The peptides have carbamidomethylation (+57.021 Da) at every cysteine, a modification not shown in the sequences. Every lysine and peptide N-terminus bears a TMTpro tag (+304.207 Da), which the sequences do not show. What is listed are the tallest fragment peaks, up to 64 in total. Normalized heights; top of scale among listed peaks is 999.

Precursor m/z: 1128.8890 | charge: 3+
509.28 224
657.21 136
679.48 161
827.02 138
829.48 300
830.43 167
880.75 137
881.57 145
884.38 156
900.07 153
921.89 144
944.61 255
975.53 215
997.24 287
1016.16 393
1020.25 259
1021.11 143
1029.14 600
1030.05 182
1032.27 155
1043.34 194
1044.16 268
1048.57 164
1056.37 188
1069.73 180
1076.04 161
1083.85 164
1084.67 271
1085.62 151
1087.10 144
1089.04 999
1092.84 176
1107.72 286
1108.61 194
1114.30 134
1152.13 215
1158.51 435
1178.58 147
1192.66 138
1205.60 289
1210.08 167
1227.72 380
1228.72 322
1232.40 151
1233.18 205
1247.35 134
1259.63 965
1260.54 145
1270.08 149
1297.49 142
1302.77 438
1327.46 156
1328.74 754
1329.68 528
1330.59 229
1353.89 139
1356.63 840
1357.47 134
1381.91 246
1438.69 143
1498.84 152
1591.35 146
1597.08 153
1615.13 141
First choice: GFP[Oxidation]GPP[Oxidation]GPDGLP[Oxidation]GSM[Oxidation]GPP[Oxidation]GTPSVDHGFLVTR (0.35)
Observed mass: 3383.645 Da
Ion assignments: y12 or b11 1328.74, y20²⁺ or b19²⁺ 1029.14, b9 1158.51, y11 1227.72, y11 M+1 1228.72, y7 829.48, b19-H2O²⁺ or y20-H2O²⁺ 1020.25, y8 944.61, b2 509.28, y7 M+1 830.43, b4 679.48, y14 or b13 1498.84, y29²⁺ 1438.69, y27²⁺ 1353.89, y16²⁺ 827.02, y22²⁺ 1114.30

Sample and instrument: The analysed material came from Homo sapiens. Sample conditions: material: retina (macular punch inferior to fovea); mixed in multiplex: post-mortem interval 12 h and 18 h, 7 donors; fraction: high pH fraction 24% acetonitrile. Protease: trypsin. Spectra were recorded on Orbitrap Eclipse using CID fragmentation. Expect fragment mass errors of up to 0.5 m/z.